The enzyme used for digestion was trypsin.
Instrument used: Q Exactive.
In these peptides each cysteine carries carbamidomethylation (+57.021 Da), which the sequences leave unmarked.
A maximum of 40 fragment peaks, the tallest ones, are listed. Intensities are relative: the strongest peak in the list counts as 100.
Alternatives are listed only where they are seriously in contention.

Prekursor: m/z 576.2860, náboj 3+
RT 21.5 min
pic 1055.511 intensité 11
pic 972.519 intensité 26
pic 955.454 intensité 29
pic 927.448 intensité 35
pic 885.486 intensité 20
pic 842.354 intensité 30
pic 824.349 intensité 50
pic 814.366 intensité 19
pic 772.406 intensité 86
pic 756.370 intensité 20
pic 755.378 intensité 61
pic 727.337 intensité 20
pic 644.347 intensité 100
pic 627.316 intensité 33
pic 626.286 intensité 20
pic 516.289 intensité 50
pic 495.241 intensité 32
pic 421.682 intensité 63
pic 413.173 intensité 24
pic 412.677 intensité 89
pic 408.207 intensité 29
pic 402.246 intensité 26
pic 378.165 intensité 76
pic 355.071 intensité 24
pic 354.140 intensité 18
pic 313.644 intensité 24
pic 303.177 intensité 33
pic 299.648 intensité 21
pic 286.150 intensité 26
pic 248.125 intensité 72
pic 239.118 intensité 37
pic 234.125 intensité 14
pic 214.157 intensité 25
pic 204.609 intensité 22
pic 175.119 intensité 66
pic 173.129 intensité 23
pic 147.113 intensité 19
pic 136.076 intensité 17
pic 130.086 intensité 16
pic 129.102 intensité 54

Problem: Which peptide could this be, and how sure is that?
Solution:
1. RNHSMESLQQNVQR | 99%

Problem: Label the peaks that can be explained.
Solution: 644.347: y5, 412.677: b7-H2O++, 772.406: y6, 378.165: b6++, 248.125: b4++, 175.119: y1, 421.682: b7++, 755.378: y6-NH3, 516.289: y4, 824.349: b7-H2O, 239.118: b4-H2O++, 927.448: a8, 303.177: y2, 627.316: y5-NH3, 495.241: b4, 842.354: b7, 955.454: b8, 408.207: b3, 972.519: y8, 402.246: y3, 286.150: y2-NH3, 313.644: b5++, 413.173: b7-NH3++, 204.609: b3++, 626.286: b5, 885.486: y7, 814.366: a7

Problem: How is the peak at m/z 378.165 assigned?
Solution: The m/z 378.165 peak is b6++, meaning the first 6 residues (RNHSME), charge 2+.